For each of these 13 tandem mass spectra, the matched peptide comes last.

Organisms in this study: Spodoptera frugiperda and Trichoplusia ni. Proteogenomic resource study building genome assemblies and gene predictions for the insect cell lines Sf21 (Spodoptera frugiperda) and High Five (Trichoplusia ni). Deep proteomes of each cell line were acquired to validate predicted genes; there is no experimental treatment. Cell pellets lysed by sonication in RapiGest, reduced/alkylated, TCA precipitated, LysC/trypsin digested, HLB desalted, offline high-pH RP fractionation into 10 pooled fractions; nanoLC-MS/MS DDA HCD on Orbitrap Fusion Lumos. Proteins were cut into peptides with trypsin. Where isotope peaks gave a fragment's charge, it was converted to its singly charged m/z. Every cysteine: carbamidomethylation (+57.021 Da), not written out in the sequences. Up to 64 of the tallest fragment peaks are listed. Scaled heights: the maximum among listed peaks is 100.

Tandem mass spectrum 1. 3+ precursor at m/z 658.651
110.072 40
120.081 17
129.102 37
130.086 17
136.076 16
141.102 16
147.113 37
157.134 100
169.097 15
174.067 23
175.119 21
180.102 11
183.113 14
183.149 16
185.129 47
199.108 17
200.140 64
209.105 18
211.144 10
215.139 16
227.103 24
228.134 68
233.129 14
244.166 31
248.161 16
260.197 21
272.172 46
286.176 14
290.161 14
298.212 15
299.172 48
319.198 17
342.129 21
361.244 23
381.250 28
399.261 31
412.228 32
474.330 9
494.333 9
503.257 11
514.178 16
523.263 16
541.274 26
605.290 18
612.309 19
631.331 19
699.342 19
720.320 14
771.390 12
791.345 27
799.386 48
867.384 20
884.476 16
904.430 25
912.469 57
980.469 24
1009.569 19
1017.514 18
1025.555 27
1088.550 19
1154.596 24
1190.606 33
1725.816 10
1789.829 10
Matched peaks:
* 147.113 = y1 +K
* 248.161 = y2 +T
* 319.198 = y3 +A
* 605.290 = y6 +NGD
* 720.320 = y7 +D
* 867.384 = y8 +F
* 980.469 = y9 +L
* 1190.606 = y11 +PI
* 1789.829 = y16
* 185.129 = b2 +AL
* 129.102 = y1-H2O
* 130.086 = y1-NH3
* 209.105 = y4-NH3++
* 1725.816 = y16-CH4SO
* 157.134 = a2
* 110.072 = immonium H
* 120.081 = immonium F
Call: ALM[Oxidation]NSNHPILFDNGDATK
Est. probability: 99%

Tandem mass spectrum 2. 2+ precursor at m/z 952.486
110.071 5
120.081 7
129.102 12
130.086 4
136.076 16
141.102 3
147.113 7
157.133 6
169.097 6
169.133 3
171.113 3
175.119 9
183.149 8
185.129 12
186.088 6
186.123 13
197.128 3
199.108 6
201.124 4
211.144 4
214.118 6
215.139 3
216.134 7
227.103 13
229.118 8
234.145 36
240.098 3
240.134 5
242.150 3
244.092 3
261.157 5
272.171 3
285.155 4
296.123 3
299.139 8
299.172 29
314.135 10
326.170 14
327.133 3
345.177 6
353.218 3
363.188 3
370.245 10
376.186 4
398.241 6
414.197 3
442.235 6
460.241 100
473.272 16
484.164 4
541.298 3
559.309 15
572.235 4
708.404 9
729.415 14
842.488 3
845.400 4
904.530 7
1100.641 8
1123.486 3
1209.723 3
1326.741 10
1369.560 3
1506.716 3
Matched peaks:
* 147.113 = y1 +K
* 234.145 = y2 +S
* 363.188 = y3 +E
* 460.241 = y4 +P
* 559.309 = y5 +V
* 729.415 = y7 +GL
* 185.129 = b2 +LA
* 299.172 = b3 +N
* 398.241 = b4 +V
* 129.102 = y1-H2O
* 130.086 = y1-NH3
* 216.134 = y2-H2O
* 345.177 = y3-H2O
* 541.298 = y5-H2O
* 157.133 = a2
* 370.245 = a4
* 169.133 = int VP-CO
* 171.113 = int IG
* 186.088 = int AN
* 186.123 = int NV-CO
* 197.128 = int VP
* 199.108 = int PE-CO
* 201.124 = int VE-CO
* 214.118 = int NV
* 227.103 = int PE
* 229.118 = int VE
* 244.092 = int QD
* 285.155 = int ANV
* 296.123 = int PES-H2O
* 314.135 = int PES
* 326.170 = int VPE
* 414.197 = int ANVE
* 136.076 = immonium Y
Call: LANVEEQDYIGLVPESK
Est. probability: 99%

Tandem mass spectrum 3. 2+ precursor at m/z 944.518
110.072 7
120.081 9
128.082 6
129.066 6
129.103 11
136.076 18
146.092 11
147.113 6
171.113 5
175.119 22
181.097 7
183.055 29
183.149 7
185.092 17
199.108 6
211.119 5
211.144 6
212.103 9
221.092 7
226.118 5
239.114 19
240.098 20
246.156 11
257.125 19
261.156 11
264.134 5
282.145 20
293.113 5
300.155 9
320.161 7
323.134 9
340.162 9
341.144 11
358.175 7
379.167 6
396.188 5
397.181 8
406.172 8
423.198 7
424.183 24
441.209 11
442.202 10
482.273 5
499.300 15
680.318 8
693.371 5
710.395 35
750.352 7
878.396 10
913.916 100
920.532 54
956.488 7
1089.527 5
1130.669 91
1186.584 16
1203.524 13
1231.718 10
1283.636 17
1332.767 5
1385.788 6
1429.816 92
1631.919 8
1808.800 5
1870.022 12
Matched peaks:
* 175.119 = y1 +R
* 499.300 = y4 +PNL
* 710.395 = y6 +PN
* 920.532 = y8 +PL
* 1130.669 = y10 +PL
* 1231.718 = y11 +T
* 1332.767 = y12 +T
* 1429.816 = y13 +P
* 1631.919 = y15 +TT
* 257.125 = b2 +QQ
* 358.175 = b3 +T
* 482.273 = y4-NH3
* 693.371 = y6-NH3
* 239.114 = b2-H2O
* 240.098 = b2-NH3
* 340.162 = b3-H2O
* 341.144 = b3-NH3
* 441.209 = b4-H2O
* 171.113 = int TP-CO
* 181.097 = int TP-H2O
* 183.149 = int PL-CO
* 199.108 = int TP
* 211.144 = int PL
* 212.103 = int PN
* 282.145 = int TTP-H2O
* 300.155 = int TTP
* 423.198 = int PNPN
Call: QQTTPTTPLPLPNPNLR
Est. probability: 99%

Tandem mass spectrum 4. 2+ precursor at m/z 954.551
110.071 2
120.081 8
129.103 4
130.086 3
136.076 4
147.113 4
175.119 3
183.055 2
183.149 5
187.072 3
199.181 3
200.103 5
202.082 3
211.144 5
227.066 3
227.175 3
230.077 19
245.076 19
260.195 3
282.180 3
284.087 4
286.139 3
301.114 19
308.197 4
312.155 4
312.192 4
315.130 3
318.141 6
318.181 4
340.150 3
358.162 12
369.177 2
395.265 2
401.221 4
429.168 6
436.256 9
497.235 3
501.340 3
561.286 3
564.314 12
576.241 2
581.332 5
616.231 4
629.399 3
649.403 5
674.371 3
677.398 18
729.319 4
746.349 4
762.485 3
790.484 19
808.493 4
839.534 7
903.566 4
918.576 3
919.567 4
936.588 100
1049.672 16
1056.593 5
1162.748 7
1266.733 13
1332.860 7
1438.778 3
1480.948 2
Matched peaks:
* 147.113 = y1 +K
* 260.195 = y2 +L
* 501.340 = y4 +QI
* 629.399 = y5 +Q
* 839.534 = y7 +PL
* 936.588 = y8 +P
* 1049.672 = y9 +L
* 1162.748 = y10 +I
* 1332.860 = y12 +GI
* 230.077 = b2 +ND
* 301.114 = b3 +A
* 576.241 = b5 +QF
* 746.349 = b7 +GI
* 129.103 = y1-H2O
* 130.086 = y1-NH3
* 919.567 = y8-NH3
* 284.087 = b3-NH3
* 616.231 = b6-NH3
* 729.319 = b7-NH3
* 202.082 = a2
* 183.149 = int LP-CO
* 187.072 = int DA
* 199.181 = int II-CO
* 200.103 = int AQ
* 211.144 = int LP
* 227.175 = int II
* 308.197 = int LPP
* 315.130 = int DAQ
* 318.181 = int FGI
* 436.256 = int PPLQ
* 564.314 = int PPLQQ
* 677.398 = int PPLQQI
* 120.081 = immonium F
Call: NDAQFGIILPPLQQILK
Est. probability: 99%

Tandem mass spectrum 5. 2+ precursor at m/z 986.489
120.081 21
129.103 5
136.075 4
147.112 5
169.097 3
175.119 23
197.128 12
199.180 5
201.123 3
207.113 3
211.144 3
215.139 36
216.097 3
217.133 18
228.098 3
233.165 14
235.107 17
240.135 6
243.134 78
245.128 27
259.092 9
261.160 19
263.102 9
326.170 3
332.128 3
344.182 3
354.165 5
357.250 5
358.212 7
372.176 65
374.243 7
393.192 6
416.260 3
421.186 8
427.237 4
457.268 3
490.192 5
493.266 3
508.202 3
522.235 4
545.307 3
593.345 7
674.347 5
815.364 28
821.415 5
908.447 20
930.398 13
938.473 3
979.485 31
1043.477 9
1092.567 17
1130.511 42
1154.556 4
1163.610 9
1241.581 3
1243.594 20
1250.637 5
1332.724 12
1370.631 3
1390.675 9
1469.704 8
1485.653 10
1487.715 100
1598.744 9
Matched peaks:
* 175.119 = y1 +R
* 815.364 = y6
* 930.398 = y7 +D
* 1043.477 = y8 +I
* 1130.511 = y9 +S
* 1243.594 = y10 +I
* 1390.675 = y11 +F
* 1487.715 = y12 +P
* 243.134 = b2 +LE
* 372.176 = b3 +E
* 1469.704 = y12-H2O
* 354.165 = b3-H2O
* 215.139 = a2
* 344.182 = a3
* 201.123 = int IS
* 207.113 = int FS-CO
* 211.144 = int IP
* 217.133 = int PF-CO
* 233.165 = int FI-CO
* 235.107 = int FS
* 245.128 = int PF
* 259.092 = int EE
* 261.160 = int FI
* 358.212 = int IPF
* 120.081 = immonium F
* 136.075 = immonium Y
Call: LEEIPFISIDNFSYER
Est. probability: 99%

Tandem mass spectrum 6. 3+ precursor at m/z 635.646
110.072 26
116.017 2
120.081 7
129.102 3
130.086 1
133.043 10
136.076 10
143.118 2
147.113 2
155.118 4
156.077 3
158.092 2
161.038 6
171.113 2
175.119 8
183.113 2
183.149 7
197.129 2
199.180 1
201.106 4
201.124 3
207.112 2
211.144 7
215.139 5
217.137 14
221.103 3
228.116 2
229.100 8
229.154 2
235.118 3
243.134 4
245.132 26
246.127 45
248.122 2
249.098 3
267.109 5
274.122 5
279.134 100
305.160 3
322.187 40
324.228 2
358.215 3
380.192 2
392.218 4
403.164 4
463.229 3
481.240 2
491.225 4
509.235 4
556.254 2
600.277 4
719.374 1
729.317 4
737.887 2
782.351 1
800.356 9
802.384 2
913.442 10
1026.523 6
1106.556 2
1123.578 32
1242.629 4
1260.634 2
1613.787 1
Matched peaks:
* 175.119 = y1 +R
* 322.187 = y2 +F
* 600.277 = y4 +YD
* 729.317 = y5 +E
* 800.356 = y6 +A
* 913.442 = y7 +L
* 1026.523 = y8 +L
* 1123.578 = y9 +P
* 1260.634 = y10 +H
* 274.122 = b2 +CI
* 403.164 = b3 +E
* 782.351 = b6 +LEH
* 158.092 = y1-NH3
* 305.160 = y2-NH3
* 1106.556 = y9-NH3
* 1242.629 = y10-H2O
* 1613.787 = y13-H2O
* 133.043 = a1
* 246.127 = a2
* 183.149 = int PL-CO
* 211.144 = int PL
* 215.139 = int IE-CO
* 235.118 = int HP
* 243.134 = int IE
* 249.098 = int EH-H2O
* 267.109 = int EH
* 324.228 = int PLL
* 380.192 = int LEH
* 509.235 = int ELEH
* 110.072 = immonium H
* 120.081 = immonium F
* 136.076 = immonium Y
Call: CIELEHPLLAEYDFR
Est. probability: 99%

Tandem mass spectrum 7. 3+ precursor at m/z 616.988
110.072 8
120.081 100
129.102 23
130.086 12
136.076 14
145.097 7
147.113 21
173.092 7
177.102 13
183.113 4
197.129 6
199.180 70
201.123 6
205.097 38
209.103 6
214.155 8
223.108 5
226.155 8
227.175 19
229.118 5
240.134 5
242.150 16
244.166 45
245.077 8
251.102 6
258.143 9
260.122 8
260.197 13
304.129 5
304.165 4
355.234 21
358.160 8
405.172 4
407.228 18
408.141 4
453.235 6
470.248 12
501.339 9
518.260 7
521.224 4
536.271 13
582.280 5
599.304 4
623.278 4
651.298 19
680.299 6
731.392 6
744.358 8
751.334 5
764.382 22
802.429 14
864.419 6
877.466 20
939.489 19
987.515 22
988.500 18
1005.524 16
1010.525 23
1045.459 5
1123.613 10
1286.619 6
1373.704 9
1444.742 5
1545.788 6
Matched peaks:
* 147.113 = y1 +K
* 260.197 = y2 +I
* 501.339 = y4 +LQ
* 731.392 = y6 +DD
* 802.429 = y7 +A
* 939.489 = y8 +H
* 470.248 = y8++
* 1010.525 = y9 +A
* 1123.613 = y10 +L
* 1373.704 = y12 +SY
* 1444.742 = y13 +A
* 1545.788 = y14 +T
* 205.097 = b2 +FG
* 304.165 = b3 +V
* 129.102 = y1-H2O
* 130.086 = y1-NH3
* 177.102 = a2
* 145.097 = int TA-CO
* 173.092 = int TA
* 183.113 = int VT-H2O
* 201.123 = int VT
* 209.103 = int AH
* 214.155 = int LQ-CO
* 223.108 = int SY-CO
* 229.118 = int DL
* 240.134 = int GVT-H2O
* 242.150 = int LQ
* 251.102 = int SY
* 258.143 = int GVT
* 260.122 = int TAS
* 355.234 = int LQI
* 110.072 = immonium H
* 120.081 = immonium F
* 136.076 = immonium Y
Call: FGVTASYLAHADDLQIK
Est. probability: 99%

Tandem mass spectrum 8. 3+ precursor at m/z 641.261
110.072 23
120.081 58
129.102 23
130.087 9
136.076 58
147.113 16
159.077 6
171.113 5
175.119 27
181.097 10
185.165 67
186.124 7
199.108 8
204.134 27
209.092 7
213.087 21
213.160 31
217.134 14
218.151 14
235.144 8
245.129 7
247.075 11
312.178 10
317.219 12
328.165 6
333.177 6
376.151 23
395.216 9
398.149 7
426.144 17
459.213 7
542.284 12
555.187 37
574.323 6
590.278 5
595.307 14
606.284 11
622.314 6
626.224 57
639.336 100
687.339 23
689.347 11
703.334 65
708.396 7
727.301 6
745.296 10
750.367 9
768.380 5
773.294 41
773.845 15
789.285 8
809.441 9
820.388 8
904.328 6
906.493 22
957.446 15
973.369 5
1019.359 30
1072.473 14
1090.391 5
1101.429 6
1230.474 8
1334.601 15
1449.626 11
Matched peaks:
* 175.119 = y1 +R
* 312.178 = y2 +H
* 459.213 = y3 +M[Oxidation]
* 606.284 = y4 +F
* 703.334 = y5 +P
* 426.144 = b3 +[Acetyl]-MDH
* 555.187 = b4 +E
* 626.224 = b5 +A
* 773.294 = b6 +F
* 904.328 = b7 +M
* 1019.359 = b8 +D
* 1090.391 = b9 +A
* 395.216 = y3-CH4SO
* 542.284 = y4-CH4SO
* 639.336 = y5-CH4SO
* 768.380 = y6-CH4SO
* 398.149 = a3
* 745.296 = a6
* 110.072 = immonium H
* 120.081 = immonium F
Call: [Acetyl]-MDHEAFMDAEPFM[Oxidation]HR
Est. probability: 99%

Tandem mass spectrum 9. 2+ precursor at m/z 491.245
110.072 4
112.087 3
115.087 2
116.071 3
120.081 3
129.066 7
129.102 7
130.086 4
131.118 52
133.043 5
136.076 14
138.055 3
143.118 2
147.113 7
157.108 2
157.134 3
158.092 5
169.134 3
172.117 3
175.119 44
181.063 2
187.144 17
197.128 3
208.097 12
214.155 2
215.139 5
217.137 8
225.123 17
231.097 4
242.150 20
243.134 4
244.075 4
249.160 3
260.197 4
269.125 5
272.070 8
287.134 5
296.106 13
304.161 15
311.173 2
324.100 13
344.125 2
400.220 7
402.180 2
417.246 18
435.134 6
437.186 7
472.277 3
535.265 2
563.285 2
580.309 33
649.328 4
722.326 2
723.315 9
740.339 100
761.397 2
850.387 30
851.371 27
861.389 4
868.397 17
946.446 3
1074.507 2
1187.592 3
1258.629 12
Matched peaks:
* 175.119 = y1 +R
* 304.161 = y2 +E
* 417.246 = y3 +L
* 580.309 = y4 +Y
* 740.339 = y5 +C
* 868.397 = y6 +Q
* 242.150 = b2 +LQ
* 402.180 = b3 +C
* 157.108 = y1-H2O
* 158.092 = y1-NH3
* 287.134 = y2-NH3
* 400.220 = y3-NH3
* 563.285 = y4-NH3
* 722.326 = y5-H2O
* 723.315 = y5-NH3
* 850.387 = y6-H2O
* 851.371 = y6-NH3
* 225.123 = b2-NH3
* 214.155 = a2
* 215.139 = int LE-CO
* 243.134 = int LE
* 296.106 = int CY-CO
* 324.100 = int CY
* 437.186 = int CYL
* 112.087 = immonium R-NH3
* 133.043 = immonium C(cam)
* 136.076 = immonium Y
Call: LQCYLER
Est. probability: 99%

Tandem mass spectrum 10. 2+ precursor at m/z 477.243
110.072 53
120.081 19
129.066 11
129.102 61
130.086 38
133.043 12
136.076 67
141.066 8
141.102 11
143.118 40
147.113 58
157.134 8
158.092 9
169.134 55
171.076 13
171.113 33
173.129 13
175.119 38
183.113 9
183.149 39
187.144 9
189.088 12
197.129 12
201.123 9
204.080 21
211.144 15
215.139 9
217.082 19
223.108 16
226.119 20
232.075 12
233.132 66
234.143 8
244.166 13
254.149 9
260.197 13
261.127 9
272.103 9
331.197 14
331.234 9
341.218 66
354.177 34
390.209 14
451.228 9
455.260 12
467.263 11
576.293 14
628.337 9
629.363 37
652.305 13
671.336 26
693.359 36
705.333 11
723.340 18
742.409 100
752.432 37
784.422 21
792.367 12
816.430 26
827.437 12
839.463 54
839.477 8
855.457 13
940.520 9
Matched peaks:
* 147.113 = y1 +K
* 260.197 = y2 +L
* 331.234 = y3 +A
* 693.359 = y7
* 261.127 = b2 +M[Oxidation]L
* 129.102 = y1-H2O
* 130.086 = y1-NH3
* 629.363 = y7-CH4SO
* 197.129 = b2-CH4SO
* 254.149 = b3-CH4SO
* 233.132 = a2
Call: M[Oxidation]LGSM[Oxidation]AALK
Est. probability: 98%

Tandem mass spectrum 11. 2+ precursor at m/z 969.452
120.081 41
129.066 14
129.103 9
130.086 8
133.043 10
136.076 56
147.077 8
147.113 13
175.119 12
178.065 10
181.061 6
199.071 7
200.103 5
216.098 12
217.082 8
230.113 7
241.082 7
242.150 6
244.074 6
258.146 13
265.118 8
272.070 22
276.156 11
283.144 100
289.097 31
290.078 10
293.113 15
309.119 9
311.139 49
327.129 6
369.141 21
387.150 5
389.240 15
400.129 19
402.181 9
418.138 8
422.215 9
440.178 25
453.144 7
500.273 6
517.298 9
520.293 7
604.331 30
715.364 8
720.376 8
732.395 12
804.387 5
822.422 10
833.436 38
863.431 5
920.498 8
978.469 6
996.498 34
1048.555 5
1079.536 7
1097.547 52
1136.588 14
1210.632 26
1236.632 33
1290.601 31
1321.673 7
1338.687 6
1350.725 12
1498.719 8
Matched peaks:
* 147.113 = y1 +K
* 276.156 = y2 +E
* 389.240 = y3 +L
* 517.298 = y4 +Q
* 604.331 = y5 +S
* 732.395 = y6 +Q
* 833.436 = y7 +T
* 996.498 = y8 +Y
* 1097.547 = y9 +T
* 1210.632 = y10 +L
* 1338.687 = y11 +Q
* 1498.719 = y12 +C
* 311.139 = b2 +FY
* 440.178 = b3 +E
* 129.103 = y1-H2O
* 130.086 = y1-NH3
* 258.146 = y2-H2O
* 500.273 = y4-NH3
* 715.364 = y6-NH3
* 1079.536 = y9-H2O
* 1321.673 = y11-NH3
* 283.144 = a2
* 216.098 = int QS
* 230.113 = int TQ
* 242.150 = int QL
* 265.118 = int TY
* 272.070 = int EC-H2O
* 289.097 = int CQ
* 290.078 = int EC
* 293.113 = int YE
* 400.129 = int ECQ-H2O
* 402.181 = int CQL
* 418.138 = int ECQ
* 453.144 = int YEC
* 120.081 = immonium F
* 133.043 = immonium C(cam)
* 136.076 = immonium Y
Call: FYECQLTYTQSQLEK
Est. probability: 99%

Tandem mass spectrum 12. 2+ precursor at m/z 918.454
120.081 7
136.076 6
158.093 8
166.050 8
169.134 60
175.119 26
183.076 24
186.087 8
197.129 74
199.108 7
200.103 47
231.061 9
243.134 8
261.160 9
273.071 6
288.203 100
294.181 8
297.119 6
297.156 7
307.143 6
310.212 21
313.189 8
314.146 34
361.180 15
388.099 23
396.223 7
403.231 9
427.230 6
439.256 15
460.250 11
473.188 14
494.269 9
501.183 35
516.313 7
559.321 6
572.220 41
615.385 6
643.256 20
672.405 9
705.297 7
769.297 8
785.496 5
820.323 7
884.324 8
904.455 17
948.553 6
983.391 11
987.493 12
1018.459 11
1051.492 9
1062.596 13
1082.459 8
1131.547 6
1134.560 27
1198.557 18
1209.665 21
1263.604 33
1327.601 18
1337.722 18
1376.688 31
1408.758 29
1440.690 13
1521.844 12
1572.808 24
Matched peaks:
* 175.119 = y1 +R
* 288.203 = y2 +I
* 403.231 = y3 +D
* 516.313 = y4 +L
* 615.385 = y5 +V
* 904.455 = y7 +CE
* 1051.492 = y8 +M[Oxidation]
* 1198.557 = y9 +F
* 1327.601 = y10 +E
* 1440.690 = y11 +I
* 200.103 = b2 +AQ
* 297.156 = b3 +P
* 396.223 = b4 +V
* 158.093 = y1-NH3
* 987.493 = y8-CH4SO
* 1134.560 = y9-CH4SO
* 1263.604 = y10-CH4SO
* 1376.688 = y11-CH4SO
* 1572.808 = y13-CH4SO
* 183.076 = b2-NH3
* 310.212 = int PVI
* 439.256 = int PVIE
* 120.081 = immonium F
Call: AQPVIEFM[Oxidation]CEVLDIR
Est. probability: 99%

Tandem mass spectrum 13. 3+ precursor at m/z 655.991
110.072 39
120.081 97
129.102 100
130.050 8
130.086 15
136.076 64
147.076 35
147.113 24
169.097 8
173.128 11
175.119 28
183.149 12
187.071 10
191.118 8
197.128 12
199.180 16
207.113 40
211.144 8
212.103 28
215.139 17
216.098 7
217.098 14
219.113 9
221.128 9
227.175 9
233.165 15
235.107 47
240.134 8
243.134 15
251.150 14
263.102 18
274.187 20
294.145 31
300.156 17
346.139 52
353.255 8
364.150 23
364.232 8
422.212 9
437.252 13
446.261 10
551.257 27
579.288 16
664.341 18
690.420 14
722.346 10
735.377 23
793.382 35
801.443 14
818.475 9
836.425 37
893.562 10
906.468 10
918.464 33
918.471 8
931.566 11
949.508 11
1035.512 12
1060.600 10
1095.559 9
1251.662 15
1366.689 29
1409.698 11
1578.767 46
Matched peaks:
* 175.119 = y1 +R
* 437.252 = y3 +VY
* 1095.559 = y8
* 1251.662 = y9 +R
* 1366.689 = y10 +D
* 1578.767 = y12 +PD
* 243.134 = b5++
* 120.081 = immonium F
* 136.076 = immonium Y
Call: GAMKPDDRPLWFDVYR
Est. probability: 90%